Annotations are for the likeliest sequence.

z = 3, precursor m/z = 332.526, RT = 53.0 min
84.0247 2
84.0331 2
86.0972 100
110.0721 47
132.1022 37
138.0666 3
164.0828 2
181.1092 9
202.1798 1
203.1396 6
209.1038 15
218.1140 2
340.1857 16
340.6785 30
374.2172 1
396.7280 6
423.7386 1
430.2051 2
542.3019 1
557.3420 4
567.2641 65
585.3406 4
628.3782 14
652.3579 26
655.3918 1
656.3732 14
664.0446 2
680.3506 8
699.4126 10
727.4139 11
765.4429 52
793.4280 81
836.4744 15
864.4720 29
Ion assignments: 132.1022: y1 +L, 203.1396: y2 +A, 209.1038: b2 +HA, 567.2641: b5 +SDR, 680.3506: b6 +I, 340.6785: b6++, 793.4280: b7 +I, 864.4720: b8 +A, 423.7386: b8-H2O++, 181.1092: a2, 652.3579: a6, 765.4429: a7, 836.4744: a8, 430.2051: internal ASDR, 86.0972: Imm-L/I, 110.0721: Imm-H
Peptide candidates:
1. HASDRIIAL [98%]
PTMs: none
Elemental formula: C43H74N14O13
Species: Homo sapiens
Measured neutral mass: 994.556 Da
Residues the ladder does not order: H1-A2, S3-R5

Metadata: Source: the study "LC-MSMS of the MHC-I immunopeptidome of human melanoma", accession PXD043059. The sample under study is from Homo sapiens. Experimental condition: extract: MHC class I immunoprecipitated peptides. No enzymatic digestion preceded the measurement of these peptides. Acquisition instrument: orbitrap.